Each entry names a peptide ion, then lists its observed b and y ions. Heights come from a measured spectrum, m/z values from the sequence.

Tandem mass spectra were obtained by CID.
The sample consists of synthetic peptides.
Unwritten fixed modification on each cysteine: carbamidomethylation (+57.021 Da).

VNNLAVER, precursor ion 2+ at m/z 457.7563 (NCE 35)
175.119	9	y1
214.119	29	b2
294.179	1	y5++
304.162	25	y2
328.162	17	b3
351.201	4	y6++
403.230	30	y3
408.222	10	y7++
441.246	59	b4
474.267	100	y4
512.283	12	b5
587.351	19	y5
611.351	10	b6
701.394	65	y6
740.394	6	b7
815.437	5	y7

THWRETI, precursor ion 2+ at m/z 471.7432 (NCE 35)
233.150	1	y2
239.114	37	b2
355.672	4	b5++
362.192	2	y3
406.196	29	b6++
421.219	36	y6++
425.193	6	b3
518.293	9	y4
581.294	2	b4
704.373	100	y5
710.337	3	b5
811.385	2	b6
841.432	1	y6

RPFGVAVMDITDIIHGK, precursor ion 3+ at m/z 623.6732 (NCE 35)
201.118	4	b3++
204.134	7	y2
254.161	3	b2
279.163	1	b5++
284.184	3	y5++
314.682	4	b6++
341.193	21	y3
364.216	23	b7++
392.222	14	y7++
401.230	3	b3
429.736	11	b8++
448.764	22	y8++
454.277	22	y4
458.251	4	b4
487.250	46	b9++
506.277	18	y9++
543.792	26	b10++
557.319	24	b5
567.361	43	y5
571.797	33	y10++
594.316	31	b11++
628.357	16	b6
651.829	23	b12++
656.850	4	y12++
682.388	47	y6
706.384	3	y13++
708.371	20	b13++
727.425	62	b7
734.895	1	y14++
764.913	6	b14++
783.436	100	y7
808.429	5	y15++
833.443	41	b15++
856.956	5	y16++
858.465	20	b8
861.953	3	b16++
896.520	18	y8
973.492	46	b9
1011.547	31	y9
1086.576	7	b10
1142.587	13	y10
1187.624	1	b11
1241.656	1	y11
1302.651	4	b12
1312.693	1	y12
1415.735	1	b13
1528.819	3	b14

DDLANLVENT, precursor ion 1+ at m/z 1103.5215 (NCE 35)
344.145	1	b3
363.151	1	y3
415.182	3	b4
462.219	1	y4
529.225	4	b5
575.304	5	y5
642.309	34	b6
689.346	15	y6
741.378	100	b7
760.384	7	y7
870.420	92	b8
873.468	9	y8
984.463	85	b9
988.495	4	y9

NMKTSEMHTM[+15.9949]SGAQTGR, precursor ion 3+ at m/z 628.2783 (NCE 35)
231.127	1	y4++
232.140	1	y2
238.120	1	b4++
246.091	4	b2
266.646	1	y5++
295.156	1	y6++
333.188	2	y3
346.158	1	b6++
374.186	3	b3
412.190	1	y8++
461.247	2	y4
462.714	6	y9++
475.233	4	b4
480.207	5	b8++
530.731	4	b9++
531.243	10	y10++
532.284	6	y5
562.265	3	b5
589.305	9	y6
596.763	39	y11++
604.249	7	b10++
647.765	1	b11++
661.285	5	y12++
676.276	15	b12++
676.337	15	y7
691.308	13	b6
704.801	24	y13++
711.794	1	b13++
755.325	100	y14++
775.823	1	b14++
819.372	60	y15++
822.348	4	b7
823.373	11	y8
826.347	2	b15++
854.858	1	b16++
884.892	2	y16++
924.420	12	y9
959.407	4	b8
1060.455	1	b9
1061.479	2	y10
1192.520	1	y11
1207.490	1	b10
1408.594	1	y13

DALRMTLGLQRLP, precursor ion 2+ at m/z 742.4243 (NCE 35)
229.155	1	y2
300.155	1	b3
342.214	1	y6++
385.256	1	y3
401.218	1	b7++
449.279	1	y8++
456.257	2	b4
486.271	1	b9++
513.314	2	y4
550.300	1	b10++
587.297	1	b5
592.850	2	y10++
626.398	3	y5
628.351	19	b11++
649.392	3	y11++
683.420	9	y6
684.893	100	b12++
684.911	100	y12++
688.345	5	b6
796.504	4	y7
801.429	5	b7
858.450	3	b8
897.552	5	y8
971.534	5	b9
1028.592	7	y9
1099.593	3	b10
1184.693	1	y10
1255.694	1	b11
1297.777	1	y11
1368.778	1	b12
1368.814	1	y12

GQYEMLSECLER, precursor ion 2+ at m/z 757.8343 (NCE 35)
304.162	9	y2
349.151	6	b3
397.179	1	y6++
417.246	7	y3
478.193	8	b4
519.241	1	y8++
577.276	35	y4
583.763	1	y9++
609.234	12	b5
665.294	23	y10++
706.319	35	y5
722.318	40	b6
729.324	1	y11++
793.351	100	y6
809.350	13	b7
906.435	46	y7
938.392	12	b8
1037.475	41	y8
1098.423	5	b9
1166.518	22	y9
1211.507	11	b10
1329.581	18	y10
1340.550	11	b11

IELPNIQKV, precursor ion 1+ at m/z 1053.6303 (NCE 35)
356.218	6	b3
374.240	3	y3
453.271	30	b4
487.324	6	y4
567.314	17	b5
601.367	5	y5
680.398	42	b6
698.420	100	y6
808.456	24	b7
811.504	96	y7
936.551	13	b8
940.546	2	y8

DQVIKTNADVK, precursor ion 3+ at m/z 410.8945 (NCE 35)
123.594	1	y2++
147.113	1	y1
181.108	1	y3++
244.093	38	b2
246.181	27	y2
273.648	1	y5++
292.674	1	b5++
324.172	1	y6++
343.161	12	b3
343.198	12	b6++
361.208	2	y3
388.219	9	y7++
432.245	2	y4
435.738	3	b8++
444.761	42	y8++
456.245	3	b4
493.251	16	b9++
494.295	100	y9++
542.785	1	b10++
546.288	1	y5
584.340	1	b5
647.336	2	y6
685.388	1	b6
775.431	1	y7
799.431	1	b7
870.468	1	b8
888.515	1	y8
985.495	1	b9
987.583	1	y9

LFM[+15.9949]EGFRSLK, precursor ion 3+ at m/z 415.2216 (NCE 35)
147.113	1	y1
174.118	1	y3++
252.169	1	y4++
260.197	1	y2
261.160	7	b2
325.703	1	y5++
347.229	1	y3
354.214	4	y6++
408.195	1	b3
449.218	1	b7++
492.253	100	y8++
492.734	100	b8++
503.330	1	y4
537.238	1	b4
549.276	1	b9++
565.787	80	y9++
594.259	1	b5
650.398	1	y5
707.420	1	y6
741.328	1	b6
836.462	1	y7
897.429	1	b7
984.461	1	b8

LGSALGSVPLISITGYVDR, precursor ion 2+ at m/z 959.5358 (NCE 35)
290.146	1	y2
329.182	1	b4
389.214	1	y3
442.266	2	b5
499.287	1	b6
512.277	1	y9++
552.278	1	y4
586.320	1	b7
609.299	3	y5
617.346	1	y11++
685.388	8	b8
710.347	6	y6
710.396	6	y13++
738.906	1	y14++
782.441	1	b9
795.448	2	y15++
823.431	2	y7
874.483	1	y17++
895.525	3	b10
902.994	1	y18++
910.463	13	y8
1008.609	2	b11
1023.547	5	y9
1095.641	1	b12
1136.631	1	y10
1208.725	1	b13
1233.684	100	y11
1309.773	1	b14
1332.752	6	y12
1366.794	1	b15
1419.784	5	y13
1476.806	9	y14
1529.857	1	b16
1589.890	1	y15
1628.926	1	b17
1660.927	1	y16
1743.953	1	b18
1747.959	1	y17